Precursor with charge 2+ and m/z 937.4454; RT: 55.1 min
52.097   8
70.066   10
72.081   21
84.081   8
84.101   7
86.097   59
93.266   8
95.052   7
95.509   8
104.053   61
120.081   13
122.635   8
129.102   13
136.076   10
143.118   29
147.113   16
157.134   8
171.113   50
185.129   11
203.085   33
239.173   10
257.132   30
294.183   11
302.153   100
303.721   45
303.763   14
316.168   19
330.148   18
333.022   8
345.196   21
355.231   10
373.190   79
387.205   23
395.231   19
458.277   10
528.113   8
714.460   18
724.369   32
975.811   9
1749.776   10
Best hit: AVMALGGYNGTDPTMTFK, good
Modifications: none; Molecular formula: C82H128N20O26S2; Theoretical neutral mass: 1872.8750 Da; Precursor error: +0.7 ppm; Explained intensity: 73%; Backbone bonds with an ion: 7 of 17; Neutral mass: 1872.876 Da
Annotated peaks: [(302.153, "b3+"), (373.190, "b4+"), (104.053, "imm. M"), (86.097, "imm. L/I"), (171.113, "b2+"), (203.085, "int. MA"), (724.369, "y6+"), (143.118, "a2+"), (72.081, "imm. V"), (345.196, "a4+"), (395.231, "y3+"), (316.168, "int. MAL"), (330.148, "int. PTM"), (147.113, "y1+"), (129.102, "y1-H2O+"), (120.081, "imm. F"), (185.129, "int. AL"), (294.183, "y2+"), (70.066, "imm. P"), (136.076, "imm. Y"), (157.134, "int. AL-CO"), (84.081, "imm. K-NH3")]

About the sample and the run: Source species: Fructobacillus tropaeoli. The sample: strain: CRL 2034; material: cell-free extract; medium: MRSf; time: 24 h growth; extract: size-exclusion chromatography selenium peak fraction, trypsin digest. Proteins were cut into peptides with trypsin. How were the spectra acquired? On Q Exactive HF, using HCD.